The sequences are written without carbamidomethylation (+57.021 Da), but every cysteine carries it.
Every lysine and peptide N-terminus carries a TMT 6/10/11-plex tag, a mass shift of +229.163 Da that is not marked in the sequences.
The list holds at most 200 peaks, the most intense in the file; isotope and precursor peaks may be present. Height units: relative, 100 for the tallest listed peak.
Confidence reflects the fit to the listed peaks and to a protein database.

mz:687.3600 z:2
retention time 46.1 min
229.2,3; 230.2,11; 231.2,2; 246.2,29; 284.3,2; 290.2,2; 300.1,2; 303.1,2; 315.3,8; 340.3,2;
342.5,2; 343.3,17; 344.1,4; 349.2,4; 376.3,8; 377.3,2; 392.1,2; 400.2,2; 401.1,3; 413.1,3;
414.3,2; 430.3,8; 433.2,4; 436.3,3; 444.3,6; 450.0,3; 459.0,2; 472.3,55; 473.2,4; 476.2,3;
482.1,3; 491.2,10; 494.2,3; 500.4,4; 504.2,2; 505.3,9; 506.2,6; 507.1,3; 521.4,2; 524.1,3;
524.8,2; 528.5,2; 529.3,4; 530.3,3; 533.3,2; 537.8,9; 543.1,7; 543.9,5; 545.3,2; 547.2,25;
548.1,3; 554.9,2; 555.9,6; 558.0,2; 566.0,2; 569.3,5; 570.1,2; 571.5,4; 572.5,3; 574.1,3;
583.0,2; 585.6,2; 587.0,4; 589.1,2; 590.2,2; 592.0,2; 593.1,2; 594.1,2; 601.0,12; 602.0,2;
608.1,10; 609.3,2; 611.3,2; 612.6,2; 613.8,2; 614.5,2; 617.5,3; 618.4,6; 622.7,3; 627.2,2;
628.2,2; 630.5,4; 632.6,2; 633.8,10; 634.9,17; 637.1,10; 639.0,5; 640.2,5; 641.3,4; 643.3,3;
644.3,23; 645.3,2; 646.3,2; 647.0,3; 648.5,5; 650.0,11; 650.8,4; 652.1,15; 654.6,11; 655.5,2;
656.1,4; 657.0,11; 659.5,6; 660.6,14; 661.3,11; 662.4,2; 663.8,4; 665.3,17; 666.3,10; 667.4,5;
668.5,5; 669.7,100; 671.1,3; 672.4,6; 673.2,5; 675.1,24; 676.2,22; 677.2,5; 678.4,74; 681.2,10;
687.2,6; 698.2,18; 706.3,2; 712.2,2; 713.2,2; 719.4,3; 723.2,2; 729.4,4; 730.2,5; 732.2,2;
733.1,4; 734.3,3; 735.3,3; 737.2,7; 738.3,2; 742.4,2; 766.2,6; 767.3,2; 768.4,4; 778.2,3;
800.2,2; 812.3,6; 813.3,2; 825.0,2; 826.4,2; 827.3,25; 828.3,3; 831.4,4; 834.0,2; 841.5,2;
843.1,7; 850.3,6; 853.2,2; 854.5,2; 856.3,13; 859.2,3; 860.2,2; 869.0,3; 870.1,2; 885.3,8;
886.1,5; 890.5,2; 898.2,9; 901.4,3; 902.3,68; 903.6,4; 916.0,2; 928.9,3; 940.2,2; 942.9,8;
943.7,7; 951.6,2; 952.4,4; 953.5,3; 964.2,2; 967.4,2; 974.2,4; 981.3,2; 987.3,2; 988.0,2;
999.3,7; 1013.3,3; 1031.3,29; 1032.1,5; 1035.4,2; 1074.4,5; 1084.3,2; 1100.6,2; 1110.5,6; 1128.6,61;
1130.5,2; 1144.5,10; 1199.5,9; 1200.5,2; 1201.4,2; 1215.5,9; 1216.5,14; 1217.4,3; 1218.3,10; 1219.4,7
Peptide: IEPEEATEAR, 99%
Modified residues: only the fixed ones
Molecular formula: C55[13C]4H97N14[15N]O22
Error: +1.3 ppm
Intensity explained: 34%
Bonds covered: 8 of 9
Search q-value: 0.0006
From protein: Lysine-specific demethylase 5B (Kdm5b, Q80Y84)
Taxon: Mus musculus
What each peak is: y2 = 246.2 | y4 = 476.2 | y5 = 547.2 | y8 = 902.3 | y9 = 1031.3 | b1 = 343.3 | b2 = 472.3 | b3 = 569.3 | b4 = 698.2 | b5 = 827.3 | b6 = 898.2 | b8 = 1128.6 | b9 = 1199.5 | y8-NH3 = 885.3 | b8-H2O = 1110.5 | a1 = 315.3 | a2 = 444.3 | parent-H2O++ = 678.4 | b2 13C = 473.2 | y5 13C = 548.1 | b5 13C = 828.3 | y9 13C = 1032.1 | b9 13C = 1200.5

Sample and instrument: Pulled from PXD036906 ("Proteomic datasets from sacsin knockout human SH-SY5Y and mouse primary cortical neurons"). Organism of origin: Mus musculus. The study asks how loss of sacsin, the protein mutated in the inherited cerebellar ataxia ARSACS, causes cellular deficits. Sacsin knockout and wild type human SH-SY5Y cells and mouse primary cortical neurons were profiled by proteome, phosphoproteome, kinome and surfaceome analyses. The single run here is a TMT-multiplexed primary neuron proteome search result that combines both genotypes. The protein sample was treated with trypsin for digestion. Fragmentation | CID. Fragment masses are of low resolution, good to about 0.5 m/z.